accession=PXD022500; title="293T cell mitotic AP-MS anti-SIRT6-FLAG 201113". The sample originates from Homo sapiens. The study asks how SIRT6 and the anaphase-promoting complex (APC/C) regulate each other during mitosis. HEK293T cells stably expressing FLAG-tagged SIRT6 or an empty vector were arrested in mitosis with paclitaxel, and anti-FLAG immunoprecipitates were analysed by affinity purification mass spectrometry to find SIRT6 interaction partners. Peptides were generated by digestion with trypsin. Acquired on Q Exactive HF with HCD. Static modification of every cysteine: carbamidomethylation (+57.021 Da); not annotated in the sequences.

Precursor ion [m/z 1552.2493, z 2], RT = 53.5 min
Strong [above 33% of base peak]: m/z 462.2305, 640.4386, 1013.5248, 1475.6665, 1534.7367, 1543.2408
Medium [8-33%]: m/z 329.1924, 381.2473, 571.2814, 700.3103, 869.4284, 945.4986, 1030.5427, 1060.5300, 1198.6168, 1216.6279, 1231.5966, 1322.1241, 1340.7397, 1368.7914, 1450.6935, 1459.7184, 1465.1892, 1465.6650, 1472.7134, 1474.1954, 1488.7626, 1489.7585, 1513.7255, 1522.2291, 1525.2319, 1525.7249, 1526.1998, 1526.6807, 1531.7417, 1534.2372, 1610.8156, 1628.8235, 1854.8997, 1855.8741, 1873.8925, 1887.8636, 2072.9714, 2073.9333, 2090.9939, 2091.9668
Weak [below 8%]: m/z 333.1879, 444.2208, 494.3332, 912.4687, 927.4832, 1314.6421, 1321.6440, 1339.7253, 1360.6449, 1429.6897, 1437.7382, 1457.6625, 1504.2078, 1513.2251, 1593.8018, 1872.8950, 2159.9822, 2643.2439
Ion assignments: 333.1879: y3; 462.2305: y4; 945.4986: y9; 1060.5300: y10; 1216.6279: y11; 1628.8235: y15; 1872.8950: y17; 571.2814: b5; 1013.5248: b9; 1231.5966: b10; 1360.6449: b11; 1475.6665: b12; 1887.8636: b16; 1321.6440: b23++; 1465.1892: b26++; 444.2208: y4-H2O; 927.4832: y9-H2O; 1198.6168: y11-H2O; 1610.8156: y15-H2O; 1854.8997: y17-H2O; 1855.8741: y17-NH3; 2073.9333: y18-NH3; 1450.6935: y25-NH3++; 1457.6625: b12-H2O; 1543.2408: precursor-H2O++; 1873.8925: y17 isotope
Assignment: GELRDTILDW[Dioxidation]EDSLPDRDLALADEASR
Posterior probability: 40%
Measured neutral mass: 3102.484 Da